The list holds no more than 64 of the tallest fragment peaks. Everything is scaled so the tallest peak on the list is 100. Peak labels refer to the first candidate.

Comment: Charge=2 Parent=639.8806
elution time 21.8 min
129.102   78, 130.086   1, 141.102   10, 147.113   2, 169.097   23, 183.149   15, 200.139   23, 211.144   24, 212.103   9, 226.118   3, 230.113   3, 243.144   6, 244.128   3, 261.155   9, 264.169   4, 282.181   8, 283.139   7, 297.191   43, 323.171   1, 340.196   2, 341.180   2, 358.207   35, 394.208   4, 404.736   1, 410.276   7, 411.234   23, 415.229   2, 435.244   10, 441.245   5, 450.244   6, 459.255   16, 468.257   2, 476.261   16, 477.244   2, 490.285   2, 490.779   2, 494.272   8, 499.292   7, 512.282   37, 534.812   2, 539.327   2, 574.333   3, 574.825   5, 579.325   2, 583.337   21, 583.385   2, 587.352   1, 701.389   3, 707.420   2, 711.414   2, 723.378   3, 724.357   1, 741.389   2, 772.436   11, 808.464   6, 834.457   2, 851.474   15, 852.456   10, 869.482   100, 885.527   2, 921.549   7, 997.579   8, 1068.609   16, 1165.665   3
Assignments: 147.113 = y1; 261.155 = y2; 358.207 = y3; 459.255 = y4; 587.352 = y5; 701.389 = y6; 772.436 = y7; 869.482 = y8; 435.244 = y8 2+; 997.579 = y9; 499.292 = y9 2+; 1068.609 = y10; 534.812 = y10 2+; 1165.665 = y11; 583.337 = y11 2+; 211.144 = b2; 282.181 = b3; 410.276 = b4; 921.549 = b9; 129.102 = y1-H2O; 130.086 = y1-NH3; 243.144 = y2-H2O; 244.128 = y2-NH3; 340.196 = y3-H2O; 341.180 = y3-NH3; 441.245 = y4-H2O; 851.474 = y8-H2O; 852.456 = y8-NH3; 490.285 = y9-H2O 2+; 490.779 = y9-NH3 2+; 574.333 = y11-H2O 2+; 574.825 = y11-NH3 2+; 264.169 = b3-H2O; 183.149 = a2; 141.102 = PA-CO internal; 169.097 = PA internal; 200.139 = AK internal; 212.103 = PN internal; 283.139 = PAN internal; 297.191 = PAK internal; 411.234 = KPAN internal; 415.229 = ANKT internal; 512.282 = PANKT internal; 579.325 = PAKPAN internal
Ranking:
  IPAKPANKTPNK	0.99
PTMs: none
Monoisotopic mass: 1277.7456 Da
Mass error: +0.8 ppm
Intensity explained: 90%
Backbone bonds with an ion: 11 of 11
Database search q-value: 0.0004
Observed mass: 1277.747 Da

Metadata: Peptides were produced with trypsin as the protease. The instrument in this experiment was Orbitrap Fusion.